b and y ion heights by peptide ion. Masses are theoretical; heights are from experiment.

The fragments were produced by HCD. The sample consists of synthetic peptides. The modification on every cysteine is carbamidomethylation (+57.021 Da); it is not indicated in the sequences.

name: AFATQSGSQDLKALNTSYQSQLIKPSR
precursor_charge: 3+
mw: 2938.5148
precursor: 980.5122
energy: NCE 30
mz_values: [359.204, 219.113, 1211.140, 487.299, 290.150, 1167.624, 928.557, 600.383, 391.198, 974.055, 1056.616, 1325.693, 713.467, 1275.170, 841.525, 917.513, 1306.711, 1361.212, 1521.802, 1219.679, 1139.114, 1031.568, 1407.759, 853.465, 761.405, 175.119, 464.782, 519.256, 1095.598, 750.342, 704.383, 610.343, 606.288, 1634.886, 653.859, 528.812, 1418.727, 1705.923, 817.947, 1305.643, 993.427, 1106.511, 653.325, 1234.606, 262.151, 1006.490, 421.266, 663.310, 1170.577, 357.237, 1050.006, 709.867]
intensity_values: [100.0, 82.0, 76.7, 65.1, 47.1, 41.3, 40.1, 31.2, 29.5, 28.3, 26.1, 25.0, 23.2, 21.6, 16.9, 16.1, 16.0, 15.9, 14.9, 14.0, 12.8, 12.1, 12.0, 12.0, 10.2, 9.7, 9.7, 9.3, 9.2, 8.3, 8.0, 7.8, 7.2, 6.8, 6.8, 6.0, 6.0, 5.8, 5.6, 5.2, 4.8, 4.7, 3.9, 3.5, 2.9, 2.5, 1.6, 1.5, 1.5, 1.1, 1.1, 0.9]
label: ["y3", "b2", "y22²⁺", "y4", "b3", "y21²⁺", "y8", "y5", "b4", "y17²⁺", "y9", "y24²⁺", "y6", "y23²⁺", "y7", "y16²⁺", "y11", "y25²⁺", "y13", "y10", "y20²⁺", "y18²⁺", "y12", "y15²⁺", "y13²⁺", "y1", "y8²⁺", "b5", "y19²⁺", "b8", "y12²⁺", "y10²⁺", "b6", "y14", "y11²⁺", "y9²⁺", "b14", "y15", "y14²⁺", "b13", "b10", "b11", "b13²⁺", "b12", "y2", "b19²⁺", "y7²⁺", "b7", "b22²⁺", "y6²⁺", "b20²⁺", "b14²⁺"]

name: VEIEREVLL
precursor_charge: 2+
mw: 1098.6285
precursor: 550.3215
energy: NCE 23
mz_values: [855.457, 871.525, 229.118, 968.541, 245.186, 428.232, 484.774, 132.102, 758.441, 756.389, 1000.567, 378.698, 627.346, 436.266, 629.398, 342.202, 500.787, 344.254, 473.297, 314.177]
intensity_values: [100.0, 76.8, 51.2, 49.8, 42.7, 32.6, 24.3, 23.4, 18.0, 16.7, 12.5, 7.4, 6.4, 6.4, 4.8, 4.3, 1.4, 0.8, 0.7, 0.4]
label: ["b7", "y7", "b2", "b8", "y2", "b7²⁺", "b8²⁺", "y1", "y6", "b6", "y8", "b6²⁺", "b5", "y7²⁺", "y5", "b3", "y8²⁺", "y3", "y4", "b5²⁺"]

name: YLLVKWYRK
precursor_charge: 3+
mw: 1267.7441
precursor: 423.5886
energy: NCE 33
mz_values: [652.357, 780.452, 390.729, 466.277, 879.520, 496.806, 440.264, 553.348, 277.155, 326.682, 489.307, 147.113, 303.214, 992.604, 390.239]
intensity_values: [100.0, 56.2, 32.6, 23.7, 22.9, 19.4, 19.0, 13.7, 10.4, 5.4, 5.2, 4.7, 3.8, 2.1, 1.7]
label: ["y4", "y5", "y5²⁺", "y3", "y6", "y7²⁺", "y6²⁺", "y8²⁺", "b2", "y4²⁺", "b4", "y1", "y2", "y7", "b3"]

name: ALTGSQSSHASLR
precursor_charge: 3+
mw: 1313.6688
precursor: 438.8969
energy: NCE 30
mz_values: [565.781, 515.257, 757.395, 486.746, 185.128, 670.363, 175.119, 583.331, 446.272, 443.230, 379.201, 292.169, 885.454, 435.209, 286.176, 972.486, 335.685, 288.203]
intensity_values: [100.0, 67.4, 39.6, 34.2, 32.8, 23.4, 22.3, 20.4, 18.5, 10.1, 8.5, 8.2, 7.3, 5.7, 4.0, 3.9, 3.5, 2.1]
label: ["y11²⁺", "y10²⁺", "y7", "y9²⁺", "b2", "y6", "y1", "y5", "y4", "y8²⁺", "y7²⁺", "y5²⁺", "y8", "b9²⁺", "b3", "y9", "y6²⁺", "y2"]

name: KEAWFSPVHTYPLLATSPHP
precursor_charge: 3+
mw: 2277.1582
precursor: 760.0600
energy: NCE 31
mz_values: [932.520, 592.298, 541.775, 945.483, 722.383, 350.182, 835.440, 835.467, 609.299, 1095.583, 673.830, 778.898, 466.764, 1011.018, 253.130, 1196.631, 329.182, 667.349, 116.071, 437.214, 538.262, 765.409, 515.261, 749.362, 882.459, 1075.539, 870.959, 662.330, 1082.542, 258.145, 808.925, 1346.653, 548.295, 1183.589]
intensity_values: [100.0, 53.9, 48.3, 43.4, 39.8, 33.4, 31.7, 31.7, 30.5, 25.8, 23.1, 21.5, 19.5, 19.0, 18.8, 18.3, 15.2, 15.0, 13.5, 13.4, 13.2, 12.4, 11.3, 11.2, 11.1, 11.1, 10.9, 10.9, 10.7, 10.2, 9.5, 8.7, 3.6, 3.5]
label: ["y9", "b10²⁺", "b9²⁺", "b8", "y7", "y3", "b14²⁺", "y8", "y6", "y10", "b11²⁺", "b13²⁺", "y9²⁺", "y18²⁺", "y2", "y11", "b3", "y12²⁺", "y1", "y4", "y5", "y14²⁺", "b4", "b6", "y16²⁺", "y19²⁺", "b15²⁺", "b5", "b9", "b2", "y15²⁺", "b11", "y10²⁺", "b10"]